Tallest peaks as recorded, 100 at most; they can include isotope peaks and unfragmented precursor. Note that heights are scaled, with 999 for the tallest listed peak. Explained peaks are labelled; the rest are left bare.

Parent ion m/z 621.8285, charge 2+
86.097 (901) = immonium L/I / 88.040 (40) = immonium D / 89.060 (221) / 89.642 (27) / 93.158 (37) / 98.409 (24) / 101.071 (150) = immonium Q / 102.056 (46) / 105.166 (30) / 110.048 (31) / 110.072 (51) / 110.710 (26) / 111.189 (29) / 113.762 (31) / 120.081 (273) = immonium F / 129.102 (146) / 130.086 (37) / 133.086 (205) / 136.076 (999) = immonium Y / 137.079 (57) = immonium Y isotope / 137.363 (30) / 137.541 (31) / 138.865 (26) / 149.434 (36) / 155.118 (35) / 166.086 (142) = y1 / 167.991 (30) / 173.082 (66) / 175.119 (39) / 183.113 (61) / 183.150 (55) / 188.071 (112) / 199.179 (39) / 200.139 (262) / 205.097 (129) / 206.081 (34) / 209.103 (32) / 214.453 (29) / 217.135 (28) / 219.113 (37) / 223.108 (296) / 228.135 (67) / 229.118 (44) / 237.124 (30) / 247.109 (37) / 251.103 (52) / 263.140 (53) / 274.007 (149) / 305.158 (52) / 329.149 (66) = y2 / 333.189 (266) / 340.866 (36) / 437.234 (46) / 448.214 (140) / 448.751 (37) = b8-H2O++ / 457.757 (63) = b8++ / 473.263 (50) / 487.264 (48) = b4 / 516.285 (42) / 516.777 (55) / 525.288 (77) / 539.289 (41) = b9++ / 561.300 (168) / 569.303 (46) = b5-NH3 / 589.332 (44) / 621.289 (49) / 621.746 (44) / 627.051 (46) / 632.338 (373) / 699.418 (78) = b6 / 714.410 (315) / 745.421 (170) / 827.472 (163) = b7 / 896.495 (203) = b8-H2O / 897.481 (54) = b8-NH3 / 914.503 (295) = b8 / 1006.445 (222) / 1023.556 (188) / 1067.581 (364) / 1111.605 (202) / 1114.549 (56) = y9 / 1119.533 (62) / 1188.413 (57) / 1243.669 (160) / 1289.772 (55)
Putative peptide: KSRDVLQSYF
Confidence: near certain
Chemical formula: C56H87N15O17; Theoretical neutral mass: 1241.6404 Da; Error: +1.6 ppm; Explained intensity: 38%; Bonds covered: 6 of 9; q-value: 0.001; Source protein: Short transient receptor potential channel 4-associated protein (TRPC4AP, Q8TEL6); Location: 574-583; Organism: Homo sapiens; Observed mass: 1241.642 Da

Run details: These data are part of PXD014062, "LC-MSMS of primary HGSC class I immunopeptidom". In terms of species, the sample is from Homo sapiens. Sample conditions: material: ovarian tumor tissue; clinical group: high-grade serous ovarian carcinoma; extract: MHC class I immunoprecipitated peptides (W6/32). The samples were not digested with a protease. Mass spectrometer used: Q Exactive HF.